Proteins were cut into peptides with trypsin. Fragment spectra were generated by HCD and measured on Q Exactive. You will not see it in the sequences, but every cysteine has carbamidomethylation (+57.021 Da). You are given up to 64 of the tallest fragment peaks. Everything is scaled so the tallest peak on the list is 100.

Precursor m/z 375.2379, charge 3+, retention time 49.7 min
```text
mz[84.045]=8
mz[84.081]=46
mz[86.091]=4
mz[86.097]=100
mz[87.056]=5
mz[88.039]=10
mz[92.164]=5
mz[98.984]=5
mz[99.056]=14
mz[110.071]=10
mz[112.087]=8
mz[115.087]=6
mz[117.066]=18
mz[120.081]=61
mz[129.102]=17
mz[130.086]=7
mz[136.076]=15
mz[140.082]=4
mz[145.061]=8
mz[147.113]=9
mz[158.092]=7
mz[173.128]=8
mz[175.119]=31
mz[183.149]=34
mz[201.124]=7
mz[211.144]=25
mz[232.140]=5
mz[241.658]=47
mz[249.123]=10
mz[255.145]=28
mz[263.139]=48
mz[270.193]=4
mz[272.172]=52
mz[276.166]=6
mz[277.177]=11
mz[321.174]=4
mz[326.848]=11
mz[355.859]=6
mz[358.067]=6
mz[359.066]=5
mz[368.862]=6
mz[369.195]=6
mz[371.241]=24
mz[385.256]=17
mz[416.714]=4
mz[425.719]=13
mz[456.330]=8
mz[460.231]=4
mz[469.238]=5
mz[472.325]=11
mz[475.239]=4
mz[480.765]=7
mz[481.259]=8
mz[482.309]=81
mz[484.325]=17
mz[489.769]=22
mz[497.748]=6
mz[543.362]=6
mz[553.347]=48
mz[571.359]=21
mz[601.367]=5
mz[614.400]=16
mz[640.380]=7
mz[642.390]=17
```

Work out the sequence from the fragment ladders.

Charge 3+ and m/z 375.2379 put the neutral mass of the precursor at 1122.692 Da.

y ions in order from the C-terminus, measured from water plus a proton (19.018):
y1 175.119: +156.101 = R
y2 272.172: +97.053 = P
y3 385.256: +113.084 = L/I
y4 482.309: +97.053 = P
y5 553.347: +71.038 = A
y6 640.380: +87.033 = S
Delta mass, final y ion to intact peptide (MH+): 483.32 = an open gap

Take a proton (1.007) as the start and read the b series from the N-terminus:
b2 270.193: +269.186 = a gap that could be L/I + R
b3 371.241: +101.048 = T
b4 484.325: +113.084 = L/I
b5 571.359: +87.034 = S
b6 642.390: +71.031 = A

Partial sequence: [269.186 Da]TLSAPLPR. Each L may be isoleucine.

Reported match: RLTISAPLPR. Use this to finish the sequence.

Gap 269.186 -> RL (269.185)
Total: 1122.687 Da calculated, 1122.692 Da from the precursor.

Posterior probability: 0.99
Ions assigned: Imm-L/I (86.10), y4 (482.31), y2 (272.17), y5 (553.35), y4^2 (241.66), PL-CO internal (183.15), y1 (175.12), y2-NH3 (255.15), PL internal (211.14), b3 (371.24), b5 (571.36), b4 (484.33), y3 (385.26), b6 (642.39), a6 (614.40), y5^2 (277.18), Imm-R-NH3 (112.09), IS-CO internal (173.13), a4 (456.33), y1-NH3 (158.09), y6 (640.38), IS internal (201.12), a5 (543.36), b2 (270.19)